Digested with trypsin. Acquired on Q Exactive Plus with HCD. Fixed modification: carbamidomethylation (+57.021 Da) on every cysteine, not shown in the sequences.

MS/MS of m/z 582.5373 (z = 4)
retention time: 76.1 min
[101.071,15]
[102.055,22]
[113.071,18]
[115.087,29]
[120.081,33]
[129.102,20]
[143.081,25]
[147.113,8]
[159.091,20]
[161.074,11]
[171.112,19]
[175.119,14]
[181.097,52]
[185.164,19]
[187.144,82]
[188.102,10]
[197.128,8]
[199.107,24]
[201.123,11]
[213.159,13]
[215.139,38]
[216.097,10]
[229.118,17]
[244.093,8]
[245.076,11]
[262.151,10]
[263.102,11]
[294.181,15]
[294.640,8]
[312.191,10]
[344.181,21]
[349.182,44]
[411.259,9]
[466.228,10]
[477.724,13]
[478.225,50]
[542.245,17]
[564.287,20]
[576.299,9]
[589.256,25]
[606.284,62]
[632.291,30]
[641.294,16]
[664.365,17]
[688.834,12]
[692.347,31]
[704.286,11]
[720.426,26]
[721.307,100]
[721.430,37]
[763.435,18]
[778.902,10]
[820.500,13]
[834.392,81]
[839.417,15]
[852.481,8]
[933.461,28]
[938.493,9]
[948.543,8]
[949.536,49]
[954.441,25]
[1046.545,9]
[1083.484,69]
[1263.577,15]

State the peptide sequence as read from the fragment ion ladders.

Precursor m/z 582.5373, charge 4+, neutral mass 2326.120 Da.

y ladder as read from the C-terminus, with water plus a proton (19.018) as the base:
y1 175.119: +156.101 = R
y2 262.151: +87.032 = S
y3 349.182: +87.031 = S
y4 478.225: +129.043 = E
y5 606.284: +128.059 = Q
y6 721.307: +115.023 = D
y7 834.392: +113.085 = L/I
y8 933.461: +99.069 = V
y9 1046.545: +113.084 = L/I
From the final y ion to the full peptide (MH+): 1280.58 = a gap that this step does not resolve

From the N-terminus, the b series, with one proton (1.007) as its origin:
b2 143.081: +142.074 = possibly A + A
b? 564.287: +421.206 = a gap that this step does not resolve
b? 692.347: +128.060 = Q
b? 839.417: +147.070 = F
b? 954.441: +115.024 = D
b? 1083.484: +129.043 = E

From b 1083.484, y 1046.545 and the neutral mass: 198.11 = a gap consistent with P + T

What the steps support is [gap 142.074][gap 421.206]QFDE[gap 198.11]LVLDQESSR; they leave the rest open. L stands for leucine or isoleucine, which have the same mass.

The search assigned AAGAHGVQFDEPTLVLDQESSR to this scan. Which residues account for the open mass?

142.074 Da is AA, whose residues add up to 142.074.
421.206 Da is GAHGV, whose residues add up to 421.207.
198.11 Da is PT, whose residues add up to 198.100.
The whole peptide comes to 2326.119 Da, against 2326.120 measured.

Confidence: 0.99
Ion assignments: 101.071 [immonium Q], 102.055 [immonium E], 115.087 [a2], 120.081 [immonium F], 143.081 [b2], 171.112 [int(PT-CO)], 175.119 [y1], 181.097 [int(PT-H2O)], 185.164 [int(LV-CO)], 187.144 [int(TL-CO)], 197.128 [int(TL-H2O)], 199.107 [int(PT)], 201.123 [int(LD-CO)], 213.159 [int(LV)], 215.139 [int(TL)], 216.097 [int(DQ-CO)], 229.118 [int(LD)], 244.093 [int(DQ)], 245.076 [int(DE)], 262.151 [y2], 263.102 [int(FD)], 294.181 [int(PTL-H2O)], 294.640 [y5-H2O++], 312.191 [int(PTL)], 349.182 [y3], 411.259 [int(PTLV)], 477.724 [b10++], 478.225 [y4], 542.245 [b11++], 564.287 [b7], 589.256 [y5-NH3], 606.284 [y5], 632.291 [b13-H2O++], 641.294 [b13++], 688.834 [b14-H2O++], 692.347 [b8], 704.286 [y6-NH3], 721.307 [y6], 834.392 [y7], 839.417 [b9], 933.461 [y8], 954.441 [b10], 1046.545 [y9], 1083.484 [b11], 1263.577 [b13-H2O]